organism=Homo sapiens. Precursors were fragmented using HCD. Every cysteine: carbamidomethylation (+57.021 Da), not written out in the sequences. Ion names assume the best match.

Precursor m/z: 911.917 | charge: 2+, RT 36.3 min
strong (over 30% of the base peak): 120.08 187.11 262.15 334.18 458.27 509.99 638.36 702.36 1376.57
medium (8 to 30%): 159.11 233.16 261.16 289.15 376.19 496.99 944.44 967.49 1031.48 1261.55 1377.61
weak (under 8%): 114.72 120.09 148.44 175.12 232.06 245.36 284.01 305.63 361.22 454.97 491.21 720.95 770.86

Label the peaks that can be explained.
702.36 is y6, 458.27 is y4, 334.18 is b3, 638.36 is y6-64, 262.15 is y2, 1376.57 is y12, 120.08 is imm F, 187.11 is b2, 159.11 is a2, 1031.48 is y9, 967.49 is y9-64, 233.16 is internal FL-28, 376.19 is internal FLD, 261.16 is internal FL, 1261.55 is y11, 175.12 is y1, 491.21 is internal FLDD, 361.22 is y3

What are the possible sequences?
SVFLDDDSNQPM(ox)PVSR
Assignment confidence: confident
Other candidates: none found

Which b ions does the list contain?
b2 and b3.

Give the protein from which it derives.
UPF0688 protein C1orf174 (C1orf174, Q8IYL3), residues 182 to 197.

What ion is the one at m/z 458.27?
The peak at m/z 458.27 is assigned to y4, which represents the last 4 residues (PVSR), charge 1+.